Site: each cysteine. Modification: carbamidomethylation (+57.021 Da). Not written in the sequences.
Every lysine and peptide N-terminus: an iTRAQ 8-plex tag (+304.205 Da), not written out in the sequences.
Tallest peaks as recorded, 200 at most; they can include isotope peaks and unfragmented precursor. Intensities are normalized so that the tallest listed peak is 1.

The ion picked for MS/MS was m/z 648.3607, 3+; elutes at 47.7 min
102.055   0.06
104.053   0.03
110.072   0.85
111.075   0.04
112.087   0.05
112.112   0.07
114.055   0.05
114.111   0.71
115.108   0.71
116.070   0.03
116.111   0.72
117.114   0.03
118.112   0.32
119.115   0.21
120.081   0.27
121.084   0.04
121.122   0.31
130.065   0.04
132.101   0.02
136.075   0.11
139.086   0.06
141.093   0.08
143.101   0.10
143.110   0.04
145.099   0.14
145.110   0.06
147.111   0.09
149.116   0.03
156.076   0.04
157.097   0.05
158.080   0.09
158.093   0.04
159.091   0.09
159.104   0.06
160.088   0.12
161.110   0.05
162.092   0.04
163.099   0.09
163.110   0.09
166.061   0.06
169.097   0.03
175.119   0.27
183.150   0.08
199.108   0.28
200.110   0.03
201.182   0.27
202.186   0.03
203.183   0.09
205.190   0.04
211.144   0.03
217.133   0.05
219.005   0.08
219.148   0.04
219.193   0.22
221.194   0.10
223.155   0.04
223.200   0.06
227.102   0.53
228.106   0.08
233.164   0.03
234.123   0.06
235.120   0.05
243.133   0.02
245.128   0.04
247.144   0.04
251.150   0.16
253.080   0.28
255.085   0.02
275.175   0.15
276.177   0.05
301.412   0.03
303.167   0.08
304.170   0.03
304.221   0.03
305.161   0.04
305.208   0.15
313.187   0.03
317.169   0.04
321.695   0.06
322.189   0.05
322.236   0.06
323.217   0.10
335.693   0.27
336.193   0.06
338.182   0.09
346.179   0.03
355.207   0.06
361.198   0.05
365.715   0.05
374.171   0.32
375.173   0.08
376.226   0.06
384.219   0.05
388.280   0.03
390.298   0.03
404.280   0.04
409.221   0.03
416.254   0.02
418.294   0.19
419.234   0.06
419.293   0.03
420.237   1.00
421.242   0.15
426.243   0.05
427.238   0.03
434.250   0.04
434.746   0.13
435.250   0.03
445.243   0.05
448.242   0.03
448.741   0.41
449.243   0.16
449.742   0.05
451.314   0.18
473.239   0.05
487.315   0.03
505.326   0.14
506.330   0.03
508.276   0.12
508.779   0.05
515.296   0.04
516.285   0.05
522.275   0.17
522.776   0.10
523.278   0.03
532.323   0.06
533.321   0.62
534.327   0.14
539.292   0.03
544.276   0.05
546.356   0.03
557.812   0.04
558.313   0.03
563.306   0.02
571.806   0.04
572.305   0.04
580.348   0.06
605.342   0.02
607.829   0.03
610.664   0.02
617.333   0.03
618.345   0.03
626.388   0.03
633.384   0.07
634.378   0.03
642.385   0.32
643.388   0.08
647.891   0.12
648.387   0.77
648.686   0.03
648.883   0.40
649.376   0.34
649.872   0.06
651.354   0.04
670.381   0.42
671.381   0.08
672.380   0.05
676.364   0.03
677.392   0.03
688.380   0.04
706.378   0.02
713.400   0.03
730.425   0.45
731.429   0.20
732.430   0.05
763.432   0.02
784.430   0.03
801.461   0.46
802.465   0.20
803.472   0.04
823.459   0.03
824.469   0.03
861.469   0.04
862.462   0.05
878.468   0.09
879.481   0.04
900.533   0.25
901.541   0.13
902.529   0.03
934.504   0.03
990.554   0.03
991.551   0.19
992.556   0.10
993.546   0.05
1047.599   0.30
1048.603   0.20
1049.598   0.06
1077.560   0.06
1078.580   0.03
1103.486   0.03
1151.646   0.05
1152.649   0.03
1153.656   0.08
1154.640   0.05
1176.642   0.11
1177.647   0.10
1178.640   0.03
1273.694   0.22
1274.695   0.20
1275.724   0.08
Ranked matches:
- DLHPEFVAPTRPFL: 99%
Modifications: only the fixed ones; Molecular formula: C85[13C]7H139N22[15N]O23; Precursor error: -0.9 ppm; Share of listed intensity explained: 60%; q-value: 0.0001; Neutral mass: 1942.060 Da; Cleavage: one end was not made by the enzyme; Order not shown by the fragments: P9-T10, P12-F13
Matched peaks: 102.055: imm. E | 110.072: imm. H | 111.075: imm. H isotope | 112.087: imm. R-17 | 114.111: reporter ion | 115.108: reporter ion | 116.111: reporter ion | 117.114: reporter ion | 118.112: reporter ion | 119.115: reporter ion | 121.122: reporter ion | 132.101: y1 | 169.097: internal AP | 199.108: internal PT | 200.110: internal PT isotope | 217.133: internal PF-28 | 219.148: internal FV-28 | 223.155: internal LH-28 | 227.102: internal PE | 228.106: internal PE isotope | 235.120: internal HP | 245.128: internal PF | 247.144: internal FV | 251.150: internal LH | 335.693: b3^2+ | 336.193: b3^2+ isotope | 355.207: internal PTR | 365.715: y6^2+ | 374.171: internal PEF | 375.173: internal PEF isotope | 376.226: y3 | 384.219: b4^2+ | 420.237: b1 | 421.242: b1 isotope | 426.243: internal APTR | 448.741: b5^2+ | 449.243: b5^2+ isotope | 449.742: b5^2+ 2nd isotope | 473.239: internal PEFV | 505.326: a2 | 506.330: a2 isotope | 515.296: y4-17 | 522.275: b6^2+ | 522.776: b6^2+ isotope | 523.278: b6^2+ 2nd isotope | 532.323: y4 | 533.321: b2 | 534.327: b2 isotope | 544.276: internal PEFVA | 571.806: b7^2+ | 572.305: b7^2+ isotope | 642.385: a3 | 643.388: a3 isotope | 670.381: b3 | 671.381: b3 isotope | 672.380: b3 2nd isotope | 706.378: b10^2+ | 713.400: y6-17 | 730.425: y6 | 731.429: y6 isotope | 732.430: y6 2nd isotope | 784.430: b11^2+ | 801.461: y7 | 802.465: y7 isotope | 803.472: y7 2nd isotope | 878.468: b5-18 | 900.533: y8 | 901.541: y8 isotope | 1047.599: y9 | 1048.603: y9 isotope | 1049.598: y9 2nd isotope | 1176.642: y10 | 1177.647: y10 isotope | 1273.694: y11 | 1274.695: y11 isotope

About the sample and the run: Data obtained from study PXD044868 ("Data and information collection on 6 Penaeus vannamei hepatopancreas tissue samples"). The sample was prepared from Penaeus vannamei. Hepatopancreas protein extraction, iTRAQ labelling of pooled subgroups (3 per group), LC-MS/MS on a Q Exactive HF. Sample conditions: material: hepatopancreas; treatment: white spot syndrome virus infection; time: 12 h post infection. Protein digestion was performed with trypsin. The instrument in this experiment was Q Exactive HF.